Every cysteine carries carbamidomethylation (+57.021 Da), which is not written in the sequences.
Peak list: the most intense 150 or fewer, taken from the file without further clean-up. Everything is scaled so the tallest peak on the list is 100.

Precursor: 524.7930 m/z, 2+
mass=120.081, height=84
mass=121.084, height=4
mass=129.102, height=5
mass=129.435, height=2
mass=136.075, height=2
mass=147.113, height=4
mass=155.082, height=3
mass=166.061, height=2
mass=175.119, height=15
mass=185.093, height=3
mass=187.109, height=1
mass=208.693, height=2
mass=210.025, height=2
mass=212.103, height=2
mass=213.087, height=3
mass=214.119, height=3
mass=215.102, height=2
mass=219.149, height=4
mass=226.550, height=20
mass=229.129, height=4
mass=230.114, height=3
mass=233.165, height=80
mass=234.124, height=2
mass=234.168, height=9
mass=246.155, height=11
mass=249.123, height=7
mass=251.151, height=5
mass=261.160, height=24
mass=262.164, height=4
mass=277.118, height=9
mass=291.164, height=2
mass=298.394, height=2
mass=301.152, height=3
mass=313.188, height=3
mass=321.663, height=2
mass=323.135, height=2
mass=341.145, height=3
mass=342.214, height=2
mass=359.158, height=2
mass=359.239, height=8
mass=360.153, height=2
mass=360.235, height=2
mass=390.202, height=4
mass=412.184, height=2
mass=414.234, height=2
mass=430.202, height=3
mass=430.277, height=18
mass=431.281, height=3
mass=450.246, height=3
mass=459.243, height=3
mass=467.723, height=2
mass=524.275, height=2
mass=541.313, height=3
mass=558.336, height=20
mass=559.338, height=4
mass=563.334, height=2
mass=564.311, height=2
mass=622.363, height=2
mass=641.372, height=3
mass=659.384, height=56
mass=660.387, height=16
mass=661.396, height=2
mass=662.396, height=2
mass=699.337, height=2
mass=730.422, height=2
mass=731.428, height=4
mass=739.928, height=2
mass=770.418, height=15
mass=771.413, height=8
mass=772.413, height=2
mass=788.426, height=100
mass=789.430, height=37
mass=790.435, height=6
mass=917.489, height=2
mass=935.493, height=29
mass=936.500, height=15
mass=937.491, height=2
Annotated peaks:
y1: 175.119
y2: 246.155
y3: 359.239
y4: 430.277
y5: 558.336
y6: 659.384
y7: 788.426
y8: 935.493
b2: 261.160
b3: 390.202
y2-NH3: 229.129
y3-NH3: 342.214
y5-NH3: 541.313
y6-H2O: 641.372
y7-H2O: 770.418
y8-H2O: 917.489
y8-H2O^2: 459.243
a2: 233.165
internal TQ-H2O: 212.103
internal TQ: 230.114
internal FE-CO: 249.123
internal FE: 277.118
internal TQA: 301.152
internal QAI: 313.188
internal ETQ-H2O: 341.145
internal ETQ: 359.158
internal TQAI: 414.234
imm F: 120.081
imm F isotope: 121.084
a2 isotope: 234.168
b2 isotope: 262.164
y4 isotope: 431.281
y5 isotope: 559.338
y6 isotope: 660.387
y6 2nd isotope: 661.396
y7 isotope: 789.430
y7 2nd isotope: 790.435
y8 isotope: 936.500
Match: LFETQAIAR
Probability: 0.99
PTMs: none
Calculated mass: 1047.5713 Da
Error: +0.1 ppm
Intensity explained: 84%
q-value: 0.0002
Order not fixed by the main ion series: none
Further peaks fit a co-eluting peptide: LHVNVVVIGHVDSGK (3+), giving y1 147.113, b2 251.151, y3 291.164, b5 563.334, b6 662.396, y7 699.337

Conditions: The sample is from Fomitopsis pinicola. Digest: trypsin. Recorded on Orbitrap Exploris 480.